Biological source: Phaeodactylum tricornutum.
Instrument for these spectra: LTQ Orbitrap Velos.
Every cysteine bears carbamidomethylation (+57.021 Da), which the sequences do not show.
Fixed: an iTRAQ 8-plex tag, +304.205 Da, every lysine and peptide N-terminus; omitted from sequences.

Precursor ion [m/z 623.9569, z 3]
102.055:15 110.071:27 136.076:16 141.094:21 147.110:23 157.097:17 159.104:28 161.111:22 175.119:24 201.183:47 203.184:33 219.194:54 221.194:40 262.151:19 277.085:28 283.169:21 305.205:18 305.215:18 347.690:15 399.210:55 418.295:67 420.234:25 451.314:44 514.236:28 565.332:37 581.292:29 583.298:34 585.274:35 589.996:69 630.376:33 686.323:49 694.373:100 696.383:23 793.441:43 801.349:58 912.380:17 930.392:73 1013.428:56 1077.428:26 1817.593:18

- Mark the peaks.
  102.06 [Imm-E], 110.07 [Imm-H], 175.12 [y1+], 262.15 [y2+], 277.09 [internal-M[Oxidation]E], 305.22 [intact tag], 399.21 [y3+], 418.30 [b1+], 514.24 [y4+], 565.33 [b2+], 585.27 [y5+], 630.38 [b3-CH4SO+], 686.32 [y6+], 694.37 [b3+], 793.44 [b4+], 801.35 [y7+], 912.38 [y8-H2O+], 930.39 [y8+], 1013.43 [y9-CH4SO+], 1077.43 [y9+]

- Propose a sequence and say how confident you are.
    LM[Oxidation]EVM[Oxidation]EDTADHSR	near certain, 99%

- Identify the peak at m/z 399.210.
  m/z 399.210 is labelled y3+, which refers to the last 3 residues (HSR), charge 1+.

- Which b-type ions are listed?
  b1, b2, b3 and b4.

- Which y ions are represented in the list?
  y1, y2, y3, y4, y5, y6, y7, y8 and y9.

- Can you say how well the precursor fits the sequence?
  Using the theoretical m/z of 623.9590, one obtains an error of -3.3 ppm.